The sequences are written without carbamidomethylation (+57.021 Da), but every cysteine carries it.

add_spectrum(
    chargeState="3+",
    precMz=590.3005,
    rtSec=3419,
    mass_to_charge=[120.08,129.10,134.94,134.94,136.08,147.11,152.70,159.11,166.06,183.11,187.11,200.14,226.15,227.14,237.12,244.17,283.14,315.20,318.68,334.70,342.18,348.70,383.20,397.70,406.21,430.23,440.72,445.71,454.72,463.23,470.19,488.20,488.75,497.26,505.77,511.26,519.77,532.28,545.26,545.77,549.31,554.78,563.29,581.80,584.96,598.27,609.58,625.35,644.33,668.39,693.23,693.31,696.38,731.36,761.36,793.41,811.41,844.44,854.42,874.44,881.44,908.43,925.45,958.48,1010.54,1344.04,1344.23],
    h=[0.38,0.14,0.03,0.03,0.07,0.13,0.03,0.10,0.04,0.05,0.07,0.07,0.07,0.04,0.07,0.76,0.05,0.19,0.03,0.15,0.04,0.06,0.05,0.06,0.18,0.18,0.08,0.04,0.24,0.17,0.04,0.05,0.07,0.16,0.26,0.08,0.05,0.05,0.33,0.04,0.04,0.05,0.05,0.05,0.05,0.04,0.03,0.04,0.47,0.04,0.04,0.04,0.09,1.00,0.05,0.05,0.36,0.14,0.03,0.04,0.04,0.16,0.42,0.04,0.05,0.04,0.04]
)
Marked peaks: y1 at 147.11, y2 at 244.17, y3 at 315.20, y4 at 430.23, y5 at 545.26, y6 at 644.33, y7 at 731.36, y8 at 844.44, y9 at 958.48, b4 at 549.31, b5 at 696.38, b5++ at 348.70, b6 at 811.41, b6++ at 406.21, b7 at 925.45, b7++ at 463.23, b8++ at 519.77, b9++ at 563.29, y1-H2O at 129.10, y2-H2O at 226.15, y2-NH3 at 227.14, b4-NH3 at 532.28, b6-H2O at 793.41, b6-NH3++ at 397.70, b7-NH3 at 908.43, b7-NH3++ at 454.72, b8-NH3++ at 511.26, a5 at 668.39, int(SV-CO) at 159.11, int(SV) at 187.11, imm(F) at 120.08, imm(Y) at 136.08
Candidates, best first:
#1 KRTYFDNLSVDDAPK: secure
Modified residues: none
Explained intensity: 76%
Cleavages seen: 11 of 14
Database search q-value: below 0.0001
From protein: Kinesin-like protein KIF20B isoform X1 (LOC113499871, A0A7E5W7P1)
Observed mass: 1767.880 Da
Order not fixed by the main ion series: K1-Y4

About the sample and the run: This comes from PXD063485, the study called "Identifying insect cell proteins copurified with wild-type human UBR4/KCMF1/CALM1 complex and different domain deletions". The sample under study is from Trichoplusia ni. Sample details: strain: High Five cells; material: purified recombinant human UBR4/KCMF1/CALM1 complex with copurified insect proteins; extract: HisTrap affinity and size-exclusion purification. Protein digestion was performed with trypsin. For these measurements the instrument was Orbitrap Exploris 480 and fragmentation was done by HCD.